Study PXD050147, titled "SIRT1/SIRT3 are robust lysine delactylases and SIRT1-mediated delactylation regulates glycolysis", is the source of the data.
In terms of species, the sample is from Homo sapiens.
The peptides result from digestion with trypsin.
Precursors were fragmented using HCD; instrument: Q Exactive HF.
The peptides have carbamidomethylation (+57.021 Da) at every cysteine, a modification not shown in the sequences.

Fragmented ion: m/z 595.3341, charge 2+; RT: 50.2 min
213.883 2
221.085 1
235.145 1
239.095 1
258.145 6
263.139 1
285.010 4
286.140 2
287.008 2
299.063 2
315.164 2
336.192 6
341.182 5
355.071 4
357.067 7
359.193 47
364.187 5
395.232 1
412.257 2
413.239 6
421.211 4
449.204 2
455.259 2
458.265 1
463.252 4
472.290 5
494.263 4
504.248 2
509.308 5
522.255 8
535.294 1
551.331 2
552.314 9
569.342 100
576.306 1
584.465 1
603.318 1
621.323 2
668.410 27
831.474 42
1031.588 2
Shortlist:
1) TGK(+72.02)YVPPSLR, moderate
What each peak is: 472.290 -> y4, 569.342 -> y5, 668.410 -> y6, 831.474 -> y7, 1031.588 -> y8, 359.193 -> b3, 522.255 -> b4, 621.323 -> b5, 455.259 -> y4-NH3, 551.331 -> y5-H2O, 552.314 -> y5-NH3, 341.182 -> b3-H2O, 504.248 -> b4-H2O, 603.318 -> b5-H2O, 494.263 -> a4, 235.145 -> YV-CO internal, 258.145 -> GK(+72.02) internal, 263.139 -> YV internal, 336.192 -> K(+72.02)Y-CO internal, 364.187 -> K(+72.02)Y internal, 395.232 -> PPSL internal, 421.211 -> GK(+72.02)Y internal, 463.252 -> K(+72.02)YV internal